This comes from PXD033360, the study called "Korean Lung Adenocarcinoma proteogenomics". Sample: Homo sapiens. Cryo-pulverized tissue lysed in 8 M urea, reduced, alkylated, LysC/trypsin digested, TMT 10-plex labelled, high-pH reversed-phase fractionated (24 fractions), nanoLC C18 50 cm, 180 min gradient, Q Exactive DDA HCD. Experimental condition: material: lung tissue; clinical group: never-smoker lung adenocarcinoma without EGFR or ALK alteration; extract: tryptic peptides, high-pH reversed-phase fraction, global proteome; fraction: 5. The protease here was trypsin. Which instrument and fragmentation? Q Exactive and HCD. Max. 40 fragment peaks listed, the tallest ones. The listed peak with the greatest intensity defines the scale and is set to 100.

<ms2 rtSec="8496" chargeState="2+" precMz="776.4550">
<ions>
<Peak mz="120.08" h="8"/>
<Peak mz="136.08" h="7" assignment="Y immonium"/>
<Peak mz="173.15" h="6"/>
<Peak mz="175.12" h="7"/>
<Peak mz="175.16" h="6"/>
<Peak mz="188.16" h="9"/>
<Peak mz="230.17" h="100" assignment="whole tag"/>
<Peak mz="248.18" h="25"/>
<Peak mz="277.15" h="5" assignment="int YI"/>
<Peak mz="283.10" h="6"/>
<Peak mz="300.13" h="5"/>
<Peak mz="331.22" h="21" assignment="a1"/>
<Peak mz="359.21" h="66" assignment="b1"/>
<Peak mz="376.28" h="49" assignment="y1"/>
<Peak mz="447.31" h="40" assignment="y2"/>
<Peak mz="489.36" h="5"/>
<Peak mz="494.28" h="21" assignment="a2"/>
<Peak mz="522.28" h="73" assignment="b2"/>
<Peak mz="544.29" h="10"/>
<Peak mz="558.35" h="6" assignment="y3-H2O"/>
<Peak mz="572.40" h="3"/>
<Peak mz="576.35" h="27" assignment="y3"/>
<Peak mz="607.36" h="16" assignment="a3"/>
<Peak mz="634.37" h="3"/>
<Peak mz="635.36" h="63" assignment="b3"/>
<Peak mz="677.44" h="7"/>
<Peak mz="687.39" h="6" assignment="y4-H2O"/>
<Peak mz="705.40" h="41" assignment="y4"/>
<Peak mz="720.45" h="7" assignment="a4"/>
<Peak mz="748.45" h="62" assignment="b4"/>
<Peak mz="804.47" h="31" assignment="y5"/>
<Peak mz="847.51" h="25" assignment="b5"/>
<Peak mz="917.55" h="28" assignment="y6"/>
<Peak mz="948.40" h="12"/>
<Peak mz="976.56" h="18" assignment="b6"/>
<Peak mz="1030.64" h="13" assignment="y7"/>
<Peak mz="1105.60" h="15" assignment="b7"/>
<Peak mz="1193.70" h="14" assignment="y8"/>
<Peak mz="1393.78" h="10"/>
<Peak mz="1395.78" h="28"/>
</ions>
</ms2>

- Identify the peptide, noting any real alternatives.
  [TMT6plex]-EYILVEEAK[TMT6plex] [secure]

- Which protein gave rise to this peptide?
  Prolyl 4-hydroxylase subunit alpha-2 (P4HA2, O15460), residues 46 to 54.

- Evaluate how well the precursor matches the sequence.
  Against the calculated m/z of 776.4554, the error is -0.5 ppm.